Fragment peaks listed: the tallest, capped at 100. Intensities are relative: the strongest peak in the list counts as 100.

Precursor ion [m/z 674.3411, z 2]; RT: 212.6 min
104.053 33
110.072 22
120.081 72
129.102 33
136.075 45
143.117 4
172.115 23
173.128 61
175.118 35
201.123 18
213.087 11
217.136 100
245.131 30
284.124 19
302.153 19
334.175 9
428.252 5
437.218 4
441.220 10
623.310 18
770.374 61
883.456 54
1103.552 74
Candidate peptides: {"MLGYLFYIGDR": "confident"}
Modified residues: none | Monoisotopic mass: 1346.6693 Da | Precursor mass error: -1.2 ppm | Cleavages seen: 6 of 10 | Protein: Glucarate dehydratase (gudD, Q88DR6) | Position in protein: 150-160 | Protein's organism: Pseudomonas putida | Order not fixed by the main ion series: M1-L2, Y7-D10
Peak assignments: 104.053 is immonium M, 120.081 is immonium F, 136.075 is immonium Y, 175.118 is y1, 217.136 is a2, 245.131 is b2, 302.153 is b3, 334.175 is internal LGY, 623.310 is y5, 770.374 is y6, 883.456 is y7, 1103.552 is y9

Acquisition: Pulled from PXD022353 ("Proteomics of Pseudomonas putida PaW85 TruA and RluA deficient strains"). Taxonomy: Pseudomonas putida KT2440. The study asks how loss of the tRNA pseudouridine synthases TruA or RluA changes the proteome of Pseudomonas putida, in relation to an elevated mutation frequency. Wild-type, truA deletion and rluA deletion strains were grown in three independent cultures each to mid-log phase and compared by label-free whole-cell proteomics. Proteins were digested with trypsin. The instrument in this experiment was LTQ Orbitrap XL.